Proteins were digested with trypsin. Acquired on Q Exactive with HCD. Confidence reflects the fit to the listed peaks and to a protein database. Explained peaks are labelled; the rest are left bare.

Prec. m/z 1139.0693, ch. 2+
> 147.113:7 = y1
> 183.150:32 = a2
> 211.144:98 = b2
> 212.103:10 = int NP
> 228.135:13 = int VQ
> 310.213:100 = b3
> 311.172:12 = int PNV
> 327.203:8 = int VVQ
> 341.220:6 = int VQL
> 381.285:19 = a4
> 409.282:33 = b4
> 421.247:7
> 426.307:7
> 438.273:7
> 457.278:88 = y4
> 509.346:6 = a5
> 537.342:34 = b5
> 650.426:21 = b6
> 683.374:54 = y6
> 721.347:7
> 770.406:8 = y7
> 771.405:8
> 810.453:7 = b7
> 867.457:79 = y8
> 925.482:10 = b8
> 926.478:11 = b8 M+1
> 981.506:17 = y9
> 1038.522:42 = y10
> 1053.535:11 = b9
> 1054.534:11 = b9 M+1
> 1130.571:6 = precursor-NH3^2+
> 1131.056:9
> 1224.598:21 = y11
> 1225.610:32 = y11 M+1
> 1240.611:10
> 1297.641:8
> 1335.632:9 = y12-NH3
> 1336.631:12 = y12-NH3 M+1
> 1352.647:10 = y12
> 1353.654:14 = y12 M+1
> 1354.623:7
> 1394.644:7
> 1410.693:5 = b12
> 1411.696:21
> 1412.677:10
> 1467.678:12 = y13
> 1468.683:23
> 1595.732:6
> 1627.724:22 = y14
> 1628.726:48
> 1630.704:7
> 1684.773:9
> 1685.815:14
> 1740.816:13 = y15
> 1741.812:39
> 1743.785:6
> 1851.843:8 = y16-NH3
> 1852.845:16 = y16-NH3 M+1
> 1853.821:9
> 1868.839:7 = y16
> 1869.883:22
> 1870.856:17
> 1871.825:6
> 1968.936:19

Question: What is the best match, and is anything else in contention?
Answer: PLVVQLC[Carbamidomethyl]DQWGNPSPEPNVK
Reliability: 99%
Alternative assignments: nothing close

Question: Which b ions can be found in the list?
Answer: b2, b3, b4, b5, b6, b7, b8, b9 and b12.

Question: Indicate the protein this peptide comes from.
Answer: Structural maintenance of chromosomes flexible hinge domain-containing protein 1 (SMCHD1, A0A8V0X257, Gallus gallus), residues 1279 to 1298.